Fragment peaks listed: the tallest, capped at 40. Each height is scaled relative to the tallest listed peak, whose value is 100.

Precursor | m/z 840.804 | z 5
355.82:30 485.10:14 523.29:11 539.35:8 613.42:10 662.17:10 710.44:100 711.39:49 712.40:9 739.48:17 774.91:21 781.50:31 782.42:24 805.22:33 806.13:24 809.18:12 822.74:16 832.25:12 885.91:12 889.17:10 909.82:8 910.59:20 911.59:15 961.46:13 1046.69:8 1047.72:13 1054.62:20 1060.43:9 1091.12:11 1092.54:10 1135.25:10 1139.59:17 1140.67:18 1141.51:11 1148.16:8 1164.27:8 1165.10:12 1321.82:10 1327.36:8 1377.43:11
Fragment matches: y4 613.42 | y5 +P 710.44 | y5²⁺ 355.82 | y6 +A 781.50 | y7 +E 910.59 | y14²⁺ 832.25 | y15²⁺ +N 889.17 | b9 1054.62 | b19²⁺ 1047.72 | b20²⁺ +S 1091.12 | b21²⁺ +N 1148.16 | b24²⁺ +END 1327.36 | b31³⁺ 1140.67 | y9-H2O or y29³⁺ 1092.54 | y5 iso1 711.39 | y7 iso1 911.59
Interpretation: NPFNKPNIETGEN(+0.98)HN(+0.98)GQSISNENDVKPISIEAPQFYR [doubtful]; or N(+0.98)PFNKPNIETGENHN(+0.98)GQSISNENDVKPISIEAPQFYR [doubtful]; or NPFNKPNIETGENHN(+0.98)GQ(+0.98)SISNENDVKPISIEAPQFYR [doubtful]; or NPFNKPNIETGENHN(+0.98)GQSISN(+0.98)ENDVKPISIEAPQFYR [doubtful]

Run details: Material from Saccharomyces cerevisiae was analysed. Sample details: material: Snf2-GFP affinity purification; extract: GFP nanobody pull-down, in-gel trypsin digest. The peptides come from proteins digested with trypsin. Which instrument? Orbitrap Fusion. Expect fragment mass errors of up to 0.5 m/z.